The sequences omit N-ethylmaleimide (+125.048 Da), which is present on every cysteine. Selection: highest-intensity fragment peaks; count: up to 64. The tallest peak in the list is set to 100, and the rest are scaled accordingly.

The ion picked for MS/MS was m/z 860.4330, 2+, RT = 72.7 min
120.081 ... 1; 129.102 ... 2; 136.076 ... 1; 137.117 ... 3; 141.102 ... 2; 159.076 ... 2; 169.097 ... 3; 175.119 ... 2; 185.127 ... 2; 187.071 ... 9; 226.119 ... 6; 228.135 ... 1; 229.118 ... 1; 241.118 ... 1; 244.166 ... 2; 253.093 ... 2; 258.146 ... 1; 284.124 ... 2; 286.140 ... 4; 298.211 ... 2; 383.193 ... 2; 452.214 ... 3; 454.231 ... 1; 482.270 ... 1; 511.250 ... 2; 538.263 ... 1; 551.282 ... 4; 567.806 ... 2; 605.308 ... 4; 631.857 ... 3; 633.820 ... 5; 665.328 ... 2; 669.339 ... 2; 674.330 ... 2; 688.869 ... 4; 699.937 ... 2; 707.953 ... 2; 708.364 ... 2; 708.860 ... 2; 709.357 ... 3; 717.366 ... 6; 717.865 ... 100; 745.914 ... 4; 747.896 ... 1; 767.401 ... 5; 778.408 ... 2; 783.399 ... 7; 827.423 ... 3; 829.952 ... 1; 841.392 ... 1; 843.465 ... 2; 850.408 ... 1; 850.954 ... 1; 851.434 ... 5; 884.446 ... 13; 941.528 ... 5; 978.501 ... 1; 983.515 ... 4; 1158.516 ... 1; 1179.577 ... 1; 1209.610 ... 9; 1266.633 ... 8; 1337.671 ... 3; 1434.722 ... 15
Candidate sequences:
1. DAVPAGPEVTGNANELR(+10): very high
Theoretical neutral mass: 1718.8463 Da | Backbone bonds with an ion: 10 of 16 | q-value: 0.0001 | Taxon: Drosophila melanogaster | Residues whose order the peaks leave open: D1-A2, P7-E8, G11-E15
Interpreted peaks:
185.127 → y1
298.211 → y2
783.399 → y7
884.446 → y8
983.515 → y9
1209.610 → y11
605.308 → y11^2+
1266.633 → y12
633.820 → y12^2+
1337.671 → y13
669.339 → y13^2+
1434.722 → y14
717.865 → y14^2+
767.401 → y15^2+
187.071 → b2
286.140 → b3
383.193 → b4
454.231 → b5
511.250 → b6
708.364 → y6-H2O
709.357 → y6-NH3
708.860 → y14-H2O^2+
159.076 → a2
258.146 → a3
851.434 → p-H2O^2+
141.102 → internal-PA-CO
169.097 → internal-PA
226.119 → internal-PAG
229.118 → internal-EV
284.124 → internal-GPE
452.214 → internal-PAGPE
551.282 → internal-PAGPEV

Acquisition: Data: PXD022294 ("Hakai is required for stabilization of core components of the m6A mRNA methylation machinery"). The sample was taken from Drosophila melanogaster. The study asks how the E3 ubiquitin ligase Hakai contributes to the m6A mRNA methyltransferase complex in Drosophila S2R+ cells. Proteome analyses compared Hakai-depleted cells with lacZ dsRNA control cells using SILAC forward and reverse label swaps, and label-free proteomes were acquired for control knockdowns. Conditions of this sample: strain: S2R+; material: cells; silac mix: Hakai knockdown (heavy) vs lacZ control knockdown (light), forward. enzyme=trypsin. Which instrument and fragmentation? Q Exactive Plus and HCD.